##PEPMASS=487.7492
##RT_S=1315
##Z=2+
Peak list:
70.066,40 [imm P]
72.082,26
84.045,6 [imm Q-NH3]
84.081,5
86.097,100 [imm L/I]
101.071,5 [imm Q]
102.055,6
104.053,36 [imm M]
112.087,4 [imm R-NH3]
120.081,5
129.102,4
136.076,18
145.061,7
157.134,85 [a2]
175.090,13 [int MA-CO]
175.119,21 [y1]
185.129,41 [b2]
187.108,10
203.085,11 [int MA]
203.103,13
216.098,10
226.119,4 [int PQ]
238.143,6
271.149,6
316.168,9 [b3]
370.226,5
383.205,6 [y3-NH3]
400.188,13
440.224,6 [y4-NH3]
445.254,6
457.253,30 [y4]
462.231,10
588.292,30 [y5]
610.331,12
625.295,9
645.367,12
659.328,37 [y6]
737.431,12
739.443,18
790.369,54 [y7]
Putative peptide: AIMAMGPQR
P(correct): 0.99
Mods: none
Calculated mass: 973.4837 Da
Explained intensity: 72%
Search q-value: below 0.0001
Source protein: Kinase, pfkB family (MXAN_3720, Q1D617)
Residues: 189-197
Protein's organism: Myxococcus xanthus
Neutral mass: 973.484 Da
Order not shown by the fragments: A1-I2, G6-Q8

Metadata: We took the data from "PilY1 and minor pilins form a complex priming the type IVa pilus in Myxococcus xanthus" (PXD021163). Species sampled: Myxococcus xanthus DK 1622. Sample details: strain: DK1622 derivative. Protease used: trypsin. For these measurements the instrument was Q Exactive.